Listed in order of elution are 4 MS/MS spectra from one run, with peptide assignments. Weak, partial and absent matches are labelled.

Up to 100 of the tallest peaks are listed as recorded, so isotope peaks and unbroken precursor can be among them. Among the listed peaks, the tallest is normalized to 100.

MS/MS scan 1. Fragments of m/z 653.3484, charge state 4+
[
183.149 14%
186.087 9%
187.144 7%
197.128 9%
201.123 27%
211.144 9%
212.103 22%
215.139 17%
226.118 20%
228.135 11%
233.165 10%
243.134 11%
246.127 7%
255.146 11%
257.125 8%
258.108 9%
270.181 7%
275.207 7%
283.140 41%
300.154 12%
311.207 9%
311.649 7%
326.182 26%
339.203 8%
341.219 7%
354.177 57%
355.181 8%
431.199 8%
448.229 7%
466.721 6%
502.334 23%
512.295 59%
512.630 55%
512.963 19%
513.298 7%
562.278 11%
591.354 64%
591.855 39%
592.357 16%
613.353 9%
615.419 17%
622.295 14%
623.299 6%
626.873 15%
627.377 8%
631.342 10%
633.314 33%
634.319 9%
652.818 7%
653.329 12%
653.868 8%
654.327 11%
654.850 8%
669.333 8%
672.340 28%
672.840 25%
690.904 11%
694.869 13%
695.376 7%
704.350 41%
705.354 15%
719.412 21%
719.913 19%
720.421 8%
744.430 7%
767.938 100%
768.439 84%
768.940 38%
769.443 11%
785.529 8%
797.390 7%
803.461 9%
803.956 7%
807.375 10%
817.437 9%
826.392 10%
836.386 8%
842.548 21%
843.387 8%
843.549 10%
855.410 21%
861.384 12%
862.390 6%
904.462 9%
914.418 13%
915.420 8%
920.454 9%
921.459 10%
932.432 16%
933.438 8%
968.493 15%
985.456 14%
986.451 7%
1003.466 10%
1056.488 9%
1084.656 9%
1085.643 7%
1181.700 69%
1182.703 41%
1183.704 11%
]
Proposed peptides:
1) LGSMGMGGLGAAAPGGAAPGGGAGGLLGGLKK at M+2 (0.99)
Backbone bonds with an ion: 13 of 31
What each peak is: 186.087 = int GGA, 212.103 = int PGG, 226.118 = int APG, 228.135 = int GGL, 257.125 = int GGAA, 275.207 = y2, 283.140 = int APGG, 341.219 = int GGLL, 354.177 = int PGGAA, 355.181 = int PGGAA 13C, 502.334 = y5, 512.295 = y19+++, 512.630 = y19+++ 13C, 512.963 = y19+++ 13C2, 513.298 = y19+++ 13C3, 591.354 = y14++, 591.855 = y14++ 13C, 592.357 = y14++ 13C2, 615.419 = y6, 626.873 = y15++, 627.377 = y15++ 13C, 690.904 = y17++, 719.412 = y18++, 719.913 = y18++ 13C, 720.421 = y18++ 13C2, 767.938 = y19++, 768.439 = y19++ 13C, 768.940 = y19++ 13C2, 769.443 = y19++ 13C3, 785.529 = y8, 803.461 = y20++, 803.956 = y20++ 13C, 842.548 = y9, 843.387 = b10-H2O, 843.549 = y9 13C, 914.418 = b11-H2O, 915.420 = b11-H2O 13C, 932.432 = b11, 933.438 = b11 13C, 985.456 = b12-H2O, 986.451 = b12-H2O 13C, 1003.466 = b12, 1056.488 = b13-H2O, 1084.656 = y13, 1181.700 = y14, 1182.703 = y14 13C, 1183.704 = y14 13C2

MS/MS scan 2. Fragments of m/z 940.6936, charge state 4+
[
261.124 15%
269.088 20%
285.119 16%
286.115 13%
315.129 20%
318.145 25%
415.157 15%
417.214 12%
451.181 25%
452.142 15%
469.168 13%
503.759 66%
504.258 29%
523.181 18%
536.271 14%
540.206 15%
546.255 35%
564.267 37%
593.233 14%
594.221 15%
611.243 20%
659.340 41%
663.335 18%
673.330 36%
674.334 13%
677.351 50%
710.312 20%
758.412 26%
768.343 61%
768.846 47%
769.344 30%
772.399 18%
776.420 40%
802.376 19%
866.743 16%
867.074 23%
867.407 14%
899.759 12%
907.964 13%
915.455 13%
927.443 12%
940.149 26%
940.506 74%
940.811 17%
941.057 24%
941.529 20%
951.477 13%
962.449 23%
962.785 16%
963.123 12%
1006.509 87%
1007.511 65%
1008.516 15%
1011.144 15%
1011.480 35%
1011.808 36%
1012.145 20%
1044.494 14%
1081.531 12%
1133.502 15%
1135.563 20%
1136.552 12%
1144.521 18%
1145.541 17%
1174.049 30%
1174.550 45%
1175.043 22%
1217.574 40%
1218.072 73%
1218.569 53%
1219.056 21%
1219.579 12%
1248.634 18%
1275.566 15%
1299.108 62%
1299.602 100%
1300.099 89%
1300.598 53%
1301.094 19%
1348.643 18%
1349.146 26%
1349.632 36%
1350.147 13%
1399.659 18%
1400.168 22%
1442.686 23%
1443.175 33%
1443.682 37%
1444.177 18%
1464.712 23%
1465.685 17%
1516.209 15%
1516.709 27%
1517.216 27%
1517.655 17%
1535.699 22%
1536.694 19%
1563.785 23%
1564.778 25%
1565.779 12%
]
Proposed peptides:
1) GNNEAAAVFSTVYSGEEMSHIVTDLEPHVSYTFR at M+2 (0.98)
Backbone bonds with an ion: 16 of 33
What each peak is: 269.088 = b3-NH3, 286.115 = b3, 315.129 = int NEA, 415.157 = b4, 469.168 = b5-NH3, 503.759 = y8++, 504.258 = y8++ 13C, 540.206 = b6-NH3, 611.243 = b7-NH3, 673.330 = y5, 674.334 = y5 13C, 710.312 = b8-NH3, 772.399 = y6, 1006.509 = y8, 1007.511 = y8 13C, 1008.516 = y8 13C2, 1011.144 = y26+++, 1011.480 = y26+++ 13C, 1011.808 = y26+++ 13C2, 1012.145 = y26+++ 13C3, 1135.563 = y9, 1136.552 = y19-H2O++, 1144.521 = b12-NH3, 1145.541 = y19++, 1174.049 = y20++, 1174.550 = y20++ 13C, 1175.043 = y20++ 13C2, 1217.574 = y21++, 1218.072 = y21++ 13C, 1218.569 = y21++ 13C2, 1248.634 = y10, 1299.108 = y22++, 1299.602 = y22++ 13C, 1300.099 = y22++ 13C2, 1300.598 = y22++ 13C3, 1348.643 = y23++, 1349.146 = y23++ 13C, 1442.686 = y25++, 1443.175 = y25++ 13C, 1443.682 = y25++ 13C2, 1444.177 = y25++ 13C3, 1464.712 = y12, 1516.209 = y26++, 1516.709 = y26++ 13C, 1517.216 = y26++ 13C2, 1563.785 = y13, 1564.778 = y13 13C, 1565.779 = y13 13C2

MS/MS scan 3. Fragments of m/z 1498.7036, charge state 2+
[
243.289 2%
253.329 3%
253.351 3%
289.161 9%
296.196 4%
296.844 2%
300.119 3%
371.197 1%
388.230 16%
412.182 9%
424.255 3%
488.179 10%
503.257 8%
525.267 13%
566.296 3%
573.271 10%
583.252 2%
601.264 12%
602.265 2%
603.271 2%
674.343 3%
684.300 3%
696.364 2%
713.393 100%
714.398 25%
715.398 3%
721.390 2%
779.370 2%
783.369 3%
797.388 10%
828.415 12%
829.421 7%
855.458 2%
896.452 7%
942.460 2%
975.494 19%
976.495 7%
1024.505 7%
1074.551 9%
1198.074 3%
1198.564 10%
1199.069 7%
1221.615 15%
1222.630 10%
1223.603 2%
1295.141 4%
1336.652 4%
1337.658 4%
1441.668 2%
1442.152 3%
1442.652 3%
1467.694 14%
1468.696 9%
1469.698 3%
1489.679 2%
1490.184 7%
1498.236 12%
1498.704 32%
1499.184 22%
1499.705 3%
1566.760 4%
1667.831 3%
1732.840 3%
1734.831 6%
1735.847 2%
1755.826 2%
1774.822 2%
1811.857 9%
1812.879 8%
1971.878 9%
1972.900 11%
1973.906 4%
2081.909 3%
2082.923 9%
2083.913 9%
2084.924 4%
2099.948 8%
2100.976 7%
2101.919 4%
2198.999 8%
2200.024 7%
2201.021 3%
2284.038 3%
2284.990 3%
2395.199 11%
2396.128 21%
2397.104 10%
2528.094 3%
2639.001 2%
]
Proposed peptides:
1) LPDSGMPVVQC(+57.02)GSTVMDFVFDPLDVNR at M+1 (0.99)
Backbone bonds with an ion: 17 of 26
What each peak is: 289.161 = y2, 296.196 = int PVV, 300.119 = int PDS, 371.197 = y3-NH3, 388.230 = y3, 424.255 = int PVVQ, 488.179 = int PDSGM, 503.257 = y4, 573.271 = a6, 583.252 = b6-H2O, 601.264 = b6, 602.265 = b6 13C, 603.271 = b6 13C2, 696.364 = y6-NH3, 713.393 = y6, 714.398 = y6 13C, 715.398 = y6 13C2, 779.370 = b8-H2O, 797.388 = b8, 828.415 = y7, 829.421 = y7 13C, 896.452 = b9, 975.494 = y8, 976.495 = y8 13C, 1024.505 = b10, 1074.551 = y9, 1198.074 = y21++, 1221.615 = y10, 1336.652 = y11, 1337.658 = y11 13C, 1441.668 = y26++, 1467.694 = y12, 1468.696 = y12 13C, 1469.698 = y12 13C2, 1489.679 = parent-NH3++, 1490.184 = parent-NH3++ 13C, 1566.760 = y13, 1811.857 = y16, 1971.878 = y17, 2082.923 = y18-NH3, 2083.913 = y18-NH3 13C, 2084.924 = y18-NH3 13C2, 2099.948 = y18, 2198.999 = y19

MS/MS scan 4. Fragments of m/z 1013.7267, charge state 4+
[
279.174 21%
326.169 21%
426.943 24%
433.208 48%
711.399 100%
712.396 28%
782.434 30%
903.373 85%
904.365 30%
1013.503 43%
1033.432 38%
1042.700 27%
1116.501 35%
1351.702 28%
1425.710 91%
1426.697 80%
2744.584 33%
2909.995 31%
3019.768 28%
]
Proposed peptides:
1) ILETGDSDSDVTDMLDNYEWVILPVLNVDGYEYTR at M+2 (0.50)
2) ILETGDSDSDVTDMLDN(+0.98)YEWVILPVLNVDGYEYTR at M+1 (0.10)
Deamidation and a 13C precursor both add about 1 Da.
What each peak is under the best match: 903.373 = y7, 1033.432 = b10, 1116.501 = y9, 1425.710 = y12

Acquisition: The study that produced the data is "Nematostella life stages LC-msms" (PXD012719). Sampled organism(s): Nematostella vectensis. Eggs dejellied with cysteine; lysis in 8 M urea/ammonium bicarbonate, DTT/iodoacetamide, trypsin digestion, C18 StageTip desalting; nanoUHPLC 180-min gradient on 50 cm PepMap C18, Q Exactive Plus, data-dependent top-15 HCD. The protease here was trypsin. The spectra were recorded with HCD fragmentation.